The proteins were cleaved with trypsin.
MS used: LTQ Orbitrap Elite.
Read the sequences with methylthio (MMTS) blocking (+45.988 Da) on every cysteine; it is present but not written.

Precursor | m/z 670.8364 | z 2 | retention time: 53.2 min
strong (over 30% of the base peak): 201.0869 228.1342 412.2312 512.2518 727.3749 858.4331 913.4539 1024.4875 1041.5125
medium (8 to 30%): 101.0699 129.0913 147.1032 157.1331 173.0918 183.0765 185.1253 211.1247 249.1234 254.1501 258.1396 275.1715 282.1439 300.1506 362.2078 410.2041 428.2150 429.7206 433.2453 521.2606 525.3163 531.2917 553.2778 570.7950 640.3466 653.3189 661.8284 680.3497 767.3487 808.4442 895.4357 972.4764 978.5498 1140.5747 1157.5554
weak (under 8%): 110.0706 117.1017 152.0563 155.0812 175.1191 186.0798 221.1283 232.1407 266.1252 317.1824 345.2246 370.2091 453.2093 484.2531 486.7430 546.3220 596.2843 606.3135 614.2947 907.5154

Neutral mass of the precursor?
From (m/z − 1.00728) × 2 we get 1339.658 Da.

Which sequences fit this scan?
EAVQWSDIHQK [almost certain, 99%]

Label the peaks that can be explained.
m/z 275.1715: y2
m/z 412.2312: y3
m/z 525.3163: y4
m/z 640.3466: y5
m/z 727.3749: y6
m/z 913.4539: y7
m/z 1041.5125: y8
m/z 521.2606: y8++
m/z 1140.5747: y9
m/z 570.7950: y9++
m/z 606.3135: y10++
m/z 201.0869: b2
m/z 428.2150: b4
m/z 614.2947: b5
m/z 895.4357: y7-H2O
m/z 1024.4875: y8-NH3
m/z 512.2518: y8-H2O++
m/z 183.0765: b2-H2O
m/z 282.1439: b3-H2O
m/z 410.2041: b4-H2O
m/z 596.2843: b5-H2O
m/z 173.0918: a2
m/z 661.8284: precursor-H2O++
m/z 228.1342: internal VQ
m/z 266.1252: internal HQ
m/z 453.2093: internal SDIH
m/z 101.0699: immonium Q
m/z 110.0706: immonium H

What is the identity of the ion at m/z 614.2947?
m/z 614.2947, ion b5, the first 5 residues (EAVQW), charge 1+.